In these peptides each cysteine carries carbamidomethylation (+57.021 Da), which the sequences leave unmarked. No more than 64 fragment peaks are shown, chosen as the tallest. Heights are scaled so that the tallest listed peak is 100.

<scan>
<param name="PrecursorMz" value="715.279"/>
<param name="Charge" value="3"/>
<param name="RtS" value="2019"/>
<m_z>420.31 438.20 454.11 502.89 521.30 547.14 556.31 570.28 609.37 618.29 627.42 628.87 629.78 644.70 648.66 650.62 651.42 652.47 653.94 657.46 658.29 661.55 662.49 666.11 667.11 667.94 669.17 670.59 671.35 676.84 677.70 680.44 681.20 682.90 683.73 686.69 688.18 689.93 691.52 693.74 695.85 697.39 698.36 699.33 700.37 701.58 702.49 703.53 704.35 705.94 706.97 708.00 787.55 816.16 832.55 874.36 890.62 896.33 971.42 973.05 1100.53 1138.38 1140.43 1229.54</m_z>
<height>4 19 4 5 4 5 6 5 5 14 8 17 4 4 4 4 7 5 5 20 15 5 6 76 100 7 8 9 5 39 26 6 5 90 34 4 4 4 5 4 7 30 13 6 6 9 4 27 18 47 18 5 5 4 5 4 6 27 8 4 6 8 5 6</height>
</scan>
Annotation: y5+ (609.37); y10+ (1140.43); y16++ (973.05); b7++ (438.20); b11++ (653.94); b5-H3PO4+ (521.30); parent-H3PO4+++ (682.90)
Best match: AKDS(+79.97)HQQESTNNDEDMSK
Match confidence: confident, 98%
Modifications: phosphorylation on S4
Calculated monoisotopic mass: 2142.8161 Da
Bonds covered: 5 of 17
Source protein: Proenkephalin-A (Penk, P22005)
Organism: Mus musculus

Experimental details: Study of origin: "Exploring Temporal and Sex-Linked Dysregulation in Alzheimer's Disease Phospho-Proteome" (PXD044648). The sample was prepared from Mus musculus. Hippocampus lysed in 2% SDS with protease/phosphatase inhibitors, FASP digestion with LysC/trypsin, C18 desalting, TiO2 phosphopeptide enrichment; 300 ng injected, randomized; NanoAcquity UPLC with Orbitrap Elite LC-MS/MS. Recorded for this sample: material: hippocampus; time: 9 months of age; extract: TiO2-enriched phosphopeptides. Proteins were proteolysed with trypsin. Spectra were recorded on LTQ Orbitrap Elite using CID fragmentation. Low-resolution MS/MS; allow 0.5 m/z on fragment masses.